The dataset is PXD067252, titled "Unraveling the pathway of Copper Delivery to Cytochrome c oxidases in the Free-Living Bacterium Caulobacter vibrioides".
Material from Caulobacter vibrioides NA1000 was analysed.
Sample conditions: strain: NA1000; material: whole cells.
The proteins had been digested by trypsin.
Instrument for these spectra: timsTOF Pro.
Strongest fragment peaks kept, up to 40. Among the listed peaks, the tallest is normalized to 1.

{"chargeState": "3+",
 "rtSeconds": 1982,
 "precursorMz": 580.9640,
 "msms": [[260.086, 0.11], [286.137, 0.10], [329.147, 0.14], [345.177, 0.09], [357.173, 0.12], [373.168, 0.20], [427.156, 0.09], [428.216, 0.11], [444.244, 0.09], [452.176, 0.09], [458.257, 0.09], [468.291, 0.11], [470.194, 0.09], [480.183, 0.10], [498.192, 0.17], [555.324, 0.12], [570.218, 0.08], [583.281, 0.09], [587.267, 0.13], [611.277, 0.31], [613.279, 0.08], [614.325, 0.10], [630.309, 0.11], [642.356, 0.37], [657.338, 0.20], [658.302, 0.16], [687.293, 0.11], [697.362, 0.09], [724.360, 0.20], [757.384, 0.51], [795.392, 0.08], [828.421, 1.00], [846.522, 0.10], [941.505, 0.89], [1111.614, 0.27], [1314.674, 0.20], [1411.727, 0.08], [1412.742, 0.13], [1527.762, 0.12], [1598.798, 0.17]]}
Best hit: AAADVSDGLLADSSHIAK
Probability: 99%
PTMs: none
Chemical formula: C73H121N21O28
Calculated monoisotopic mass: 1739.8690 Da
Error: +0.7 ppm
Explained intensity: 61%
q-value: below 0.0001
From protein: Thiamine-monophosphate kinase (thiL, Q9A8J2)
Location: 236-253
Taxon: Caulobacter vibrioides
Observed mass: 1739.870 Da
Residues whose order the peaks leave open: S6-D7, H15-K18
Ion assignments:
828.421 y8
941.505 y9
757.384 y7
642.356 y6
1111.614 y11
657.338 y13^2
1598.798 y16
329.147 b4
1412.742 y14
555.324 y5
1527.762 y15
468.291 y4
428.216 b5
687.293 b8
260.086 int(SDG)
286.137 int(ADV)
427.156 int(DSSH)